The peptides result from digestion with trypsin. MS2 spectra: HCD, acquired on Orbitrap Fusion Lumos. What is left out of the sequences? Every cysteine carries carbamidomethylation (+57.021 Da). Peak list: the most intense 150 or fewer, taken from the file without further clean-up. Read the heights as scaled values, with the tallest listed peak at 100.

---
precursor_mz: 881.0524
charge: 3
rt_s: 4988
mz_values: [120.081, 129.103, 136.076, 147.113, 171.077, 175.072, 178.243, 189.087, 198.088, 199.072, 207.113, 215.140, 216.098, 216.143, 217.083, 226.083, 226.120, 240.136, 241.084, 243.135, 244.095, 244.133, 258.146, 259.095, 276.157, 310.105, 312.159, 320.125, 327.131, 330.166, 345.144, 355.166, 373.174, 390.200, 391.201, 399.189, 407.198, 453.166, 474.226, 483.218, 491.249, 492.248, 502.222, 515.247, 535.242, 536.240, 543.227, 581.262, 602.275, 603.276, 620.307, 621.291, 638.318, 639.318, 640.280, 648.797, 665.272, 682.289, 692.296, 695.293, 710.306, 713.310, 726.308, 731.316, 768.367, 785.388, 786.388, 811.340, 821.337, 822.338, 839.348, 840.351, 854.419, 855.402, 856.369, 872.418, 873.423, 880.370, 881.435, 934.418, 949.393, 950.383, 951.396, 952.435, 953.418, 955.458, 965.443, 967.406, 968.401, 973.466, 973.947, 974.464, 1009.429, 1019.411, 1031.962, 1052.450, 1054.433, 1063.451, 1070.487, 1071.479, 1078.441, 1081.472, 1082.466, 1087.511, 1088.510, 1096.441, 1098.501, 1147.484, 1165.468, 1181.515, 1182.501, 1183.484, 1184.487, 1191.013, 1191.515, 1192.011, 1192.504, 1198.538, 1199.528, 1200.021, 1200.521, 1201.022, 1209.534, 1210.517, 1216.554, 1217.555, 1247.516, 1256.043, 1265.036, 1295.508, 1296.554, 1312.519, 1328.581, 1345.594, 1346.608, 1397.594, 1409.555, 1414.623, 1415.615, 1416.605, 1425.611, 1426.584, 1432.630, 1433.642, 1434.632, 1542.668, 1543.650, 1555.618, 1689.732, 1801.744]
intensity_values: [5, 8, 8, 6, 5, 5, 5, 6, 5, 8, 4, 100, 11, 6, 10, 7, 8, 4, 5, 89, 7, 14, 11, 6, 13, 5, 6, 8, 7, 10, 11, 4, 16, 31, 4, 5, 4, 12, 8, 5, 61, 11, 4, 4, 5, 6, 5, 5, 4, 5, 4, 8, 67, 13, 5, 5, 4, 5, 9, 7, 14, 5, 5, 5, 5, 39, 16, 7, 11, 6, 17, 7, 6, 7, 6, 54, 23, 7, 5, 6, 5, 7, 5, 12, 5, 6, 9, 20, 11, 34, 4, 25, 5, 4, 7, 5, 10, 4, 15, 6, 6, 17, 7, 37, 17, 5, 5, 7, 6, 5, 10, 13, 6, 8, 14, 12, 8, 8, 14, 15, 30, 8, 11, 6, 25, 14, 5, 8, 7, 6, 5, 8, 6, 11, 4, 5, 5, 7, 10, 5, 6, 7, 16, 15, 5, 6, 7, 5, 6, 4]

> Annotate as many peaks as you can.
y(1) = 147.113, y(2) = 276.157, y(3) = 390.200, y(4) = 491.249, y(5) = 638.318, y(6) = 785.388, y(7) = 872.418, y(8) = 973.466, y(9) = 1087.511, y(10) = 1216.554, y(11) = 1345.594, y(12) = 1432.630, y(14) = 1689.732, y(16)²⁺ = 973.947, b(2) = 243.135, b(3) = 330.166, b(6) = 695.293, b(8) = 952.435, b(9) = 1081.472, b(10) = 1209.534, b(11) = 1296.554, b(12) = 1425.611, b(12)²⁺ = 713.310, y(1)-H2O = 129.103, y(2)-H2O = 258.146, y(3)-NH3 = 373.174, y(4)-NH3 = 474.226, y(5)-H2O = 620.307, y(5)-NH3 = 621.291, y(6)-NH3 = 768.367, y(7)-NH3 = 855.402, y(8)-H2O = 955.458, y(9)-NH3 = 1070.487, y(10)-H2O = 1198.538, y(10)-NH3 = 1199.528, y(11)-NH3 = 1328.581, y(12)-H2O = 1414.623, y(12)-NH3 = 1415.615, y(13)-H2O = 1542.668, y(13)-NH3 = 1543.650, y(15)-NH3 = 1801.744, y(19)-H2O²⁺ = 1147.484, y(20)-H2O²⁺ = 1191.013, b(3)-H2O = 312.159, b(4)-H2O = 399.189, b(8)-H2O = 934.418, b(9)-H2O = 1063.451, b(10)-H2O = 1191.515, b(11)-NH3²⁺ = 640.280, a(2) = 215.140, internal TS-H2O = 171.077, internal SS = 175.072, internal TS = 189.087, internal QS-H2O = 198.088, internal ES-H2O = 199.072, internal QS = 216.098, internal ES = 217.083, internal EN-H2O = 226.083, internal EE-H2O = 241.084, internal EN = 244.095, internal DK = 244.133, internal EE = 259.095, internal EQS-H2O = 327.131, internal EQS = 345.144, internal YDK = 407.198, internal SSYD = 453.166, internal KEEQ = 515.247, internal YDKE = 536.240, F immonium = 120.081, Y immonium = 136.076, a(2) iso1 = 216.143, y(3) iso1 = 391.201, y(4) iso1 = 492.248, y(5) iso1 = 639.318, y(6) iso1 = 786.388, y(7) iso1 = 873.423, y(8) iso1 = 974.464, b(9) iso1 = 1082.466, y(9) iso1 = 1088.510, y(10) iso1 = 1217.555, y(11) iso1 = 1346.608, y(12) iso1 = 1433.642

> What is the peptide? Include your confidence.
IESSYDKEEQSEENTSFFTNEK (99%)